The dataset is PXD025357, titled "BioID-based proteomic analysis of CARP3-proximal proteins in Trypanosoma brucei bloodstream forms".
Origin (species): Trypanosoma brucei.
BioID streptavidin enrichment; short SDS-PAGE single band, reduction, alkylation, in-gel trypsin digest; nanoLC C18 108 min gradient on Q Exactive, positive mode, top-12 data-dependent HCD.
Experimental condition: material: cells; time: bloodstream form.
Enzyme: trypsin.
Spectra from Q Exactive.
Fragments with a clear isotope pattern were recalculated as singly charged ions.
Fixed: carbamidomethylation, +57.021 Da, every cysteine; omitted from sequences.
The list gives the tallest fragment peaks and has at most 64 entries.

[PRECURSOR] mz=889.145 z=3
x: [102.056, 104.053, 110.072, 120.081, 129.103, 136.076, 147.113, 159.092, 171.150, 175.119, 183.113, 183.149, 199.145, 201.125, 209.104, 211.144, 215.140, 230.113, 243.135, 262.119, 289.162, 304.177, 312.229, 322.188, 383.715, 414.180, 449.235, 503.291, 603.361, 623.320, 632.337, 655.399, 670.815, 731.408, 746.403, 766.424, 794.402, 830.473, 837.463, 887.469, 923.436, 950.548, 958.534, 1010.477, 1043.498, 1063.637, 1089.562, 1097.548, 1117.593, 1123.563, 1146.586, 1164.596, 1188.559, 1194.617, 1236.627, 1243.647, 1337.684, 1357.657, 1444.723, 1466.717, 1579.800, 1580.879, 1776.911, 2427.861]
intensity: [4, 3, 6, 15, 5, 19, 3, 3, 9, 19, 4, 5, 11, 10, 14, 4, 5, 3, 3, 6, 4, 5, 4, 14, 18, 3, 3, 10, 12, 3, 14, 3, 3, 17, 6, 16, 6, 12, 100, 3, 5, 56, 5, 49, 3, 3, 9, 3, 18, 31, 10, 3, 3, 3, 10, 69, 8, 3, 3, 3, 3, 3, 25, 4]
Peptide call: HAIPLAYALLSASNPGMQVVETLNR
Reliability: very strong, 99%
Theoretical neutral mass: 2664.4058 Da
Intensity explained: 66%
Backbone bonds with an ion: 17 of 24
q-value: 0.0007
From protein: 26S proteasome regulatory non-ATPase subunit (Tb03.5L5.730, Q580S3)
Residues: 688-712
Organism: Trypanosoma brucei
Matched peaks: {"y(1)": 175.119, "y(2)": 289.162, "y(4)": 503.291, "y(5)": 632.337, "y(6)": 731.408, "y(7)": 830.473, "y(8)": 958.534, "y(10)": 1146.586, "y(11)": 1243.647, "y(13)": 1444.723, "b(2)": 209.104, "b(3)": 322.188, "b(6)": 603.361, "b(7)": 766.424, "b(7)++": 383.715, "b(8)": 837.463, "b(9)": 950.548, "b(10)": 1063.637, "b(3)-H2O": 304.177, "internal VV-CO": 171.150, "internal LS-H2O": 183.113, "internal IP-CO": 183.149, "internal VV": 199.145, "internal LS": 201.125, "internal IP": 211.144, "internal TL": 215.140, "internal PGMQ": 414.180, "immonium E": 102.056, "immonium M": 104.053, "immonium H": 110.072, "immonium Y": 136.076}